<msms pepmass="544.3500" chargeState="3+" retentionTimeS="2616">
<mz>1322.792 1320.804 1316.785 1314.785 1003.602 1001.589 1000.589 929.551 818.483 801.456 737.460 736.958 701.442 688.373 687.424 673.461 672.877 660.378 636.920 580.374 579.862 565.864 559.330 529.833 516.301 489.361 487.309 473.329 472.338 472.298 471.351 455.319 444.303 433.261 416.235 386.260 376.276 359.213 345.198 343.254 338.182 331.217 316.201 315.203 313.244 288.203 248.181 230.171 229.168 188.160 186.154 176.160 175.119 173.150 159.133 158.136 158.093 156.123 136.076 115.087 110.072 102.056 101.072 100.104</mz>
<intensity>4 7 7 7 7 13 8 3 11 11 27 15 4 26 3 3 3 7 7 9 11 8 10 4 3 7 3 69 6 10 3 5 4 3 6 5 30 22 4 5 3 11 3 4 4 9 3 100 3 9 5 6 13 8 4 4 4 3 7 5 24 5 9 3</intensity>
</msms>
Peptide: (tmt)-ELSELK(tmt)PK(tmt) [firm]
Formula: C66[13C]12H134N13[15N]3O20 | Share of listed intensity explained: 53% | Cleavages seen: 7 of 7 | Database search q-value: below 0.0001 | Source protein: Cysteine and histidine-rich domain-containing protein 1 (Chordc1, Q9D1P4) | Organism: Mus musculus | Precursor neutral mass: 1630.028 Da
Fragment matches: 102.056 -> imm(E), 230.171 -> cleaved tag, 331.217 -> a1, 359.213 -> b1, 376.276 -> y1, 444.303 -> a2, 455.319 -> y2-H2O, 472.298 -> b2, 472.338 -> y4²⁺, 473.329 -> y2, 559.330 -> b3, 579.862 -> b6²⁺, 580.374 -> y6²⁺, 636.920 -> y7²⁺, 660.378 -> a4, 687.424 -> internal SELK(tmt), 688.373 -> b4, 801.456 -> b5

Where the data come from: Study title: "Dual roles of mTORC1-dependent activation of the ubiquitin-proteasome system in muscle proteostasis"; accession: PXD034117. Species sampled: Mus musculus. Gastrocnemius or tibialis anterior lysed in SDC, trypsin digested, TMT 10-plex labeled, high-pH fractionated into 12 fractions; nanoLC (EASY-nLC 1000, C18, 90 min gradient) on Q Exactive HF, HCD. Sample conditions: material: skeletal muscle. The digestion used trypsin. The instrument was Q Exactive HF.